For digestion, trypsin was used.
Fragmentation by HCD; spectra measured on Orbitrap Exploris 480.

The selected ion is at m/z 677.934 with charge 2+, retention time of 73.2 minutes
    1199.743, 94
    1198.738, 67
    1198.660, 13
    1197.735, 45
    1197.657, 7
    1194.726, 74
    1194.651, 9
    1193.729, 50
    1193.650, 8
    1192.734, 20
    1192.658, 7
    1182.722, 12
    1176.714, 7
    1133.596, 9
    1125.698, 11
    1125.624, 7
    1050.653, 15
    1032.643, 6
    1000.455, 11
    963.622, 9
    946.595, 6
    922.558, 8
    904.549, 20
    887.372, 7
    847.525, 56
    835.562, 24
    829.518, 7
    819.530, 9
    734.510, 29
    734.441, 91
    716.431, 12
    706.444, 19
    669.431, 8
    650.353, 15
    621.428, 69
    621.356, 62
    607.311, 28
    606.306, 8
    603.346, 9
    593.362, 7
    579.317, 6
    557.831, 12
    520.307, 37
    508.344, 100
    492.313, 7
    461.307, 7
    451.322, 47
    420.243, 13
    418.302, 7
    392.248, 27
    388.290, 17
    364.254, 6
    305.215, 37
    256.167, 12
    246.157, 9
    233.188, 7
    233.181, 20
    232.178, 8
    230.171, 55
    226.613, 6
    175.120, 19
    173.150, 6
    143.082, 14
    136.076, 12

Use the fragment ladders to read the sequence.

A precursor at m/z 677.934 with charge 2+ means a neutral mass of 1353.853 Da.

From the C-terminus, the y series, with water plus one proton (19.018) as its origin:
y1 451.322: +432.304 = K(+304.21)
y2 508.344: +57.022 = G
y3 621.428: +113.084 = L/I
y4 734.510: +113.082 = L/I
y5 835.562: +101.052 = T
y6 963.622: +128.060 = Q
The last y ion falls 391.24 short of MH+, which corresponds to S with the terminal +304.21

b ladder, read from the N-terminal end, beginning with a proton (1.007):
b1 392.248: +391.241 = S with the terminal +304.21
b2 520.307: +128.059 = Q
b3 621.356: +101.049 = T
b4 734.441: +113.085 = L/I
b5 847.525: +113.084 = L/I
b6 904.549: +57.024 = G
MH+ less water exceeds the last b ion by 432.30, corresponding to K(+304.21)

Peptide match (tmtpro)-SQTLLGK(tmtpro); calc. mass 1353.848 Da. The steps do not tell L from I, so the letters chosen there are not shown by the ladders.

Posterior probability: 99%
Fragment matches: [(451.32, "y1"), (508.34, "y2"), (621.43, "y3"), (734.51, "y4"), (835.56, "y5"), (963.62, "y6"), (392.25, "b1"), (520.31, "b2"), (621.36, "b3"), (734.44, "b4"), (847.53, "b5"), (904.55, "b6"), (946.60, "y6-NH3"), (603.35, "b3-H2O"), (716.43, "b4-H2O"), (829.52, "b5-H2O"), (364.25, "a1"), (492.31, "a2"), (593.36, "a3"), (706.44, "a4"), (819.53, "a5"), (305.22, "tag ion")]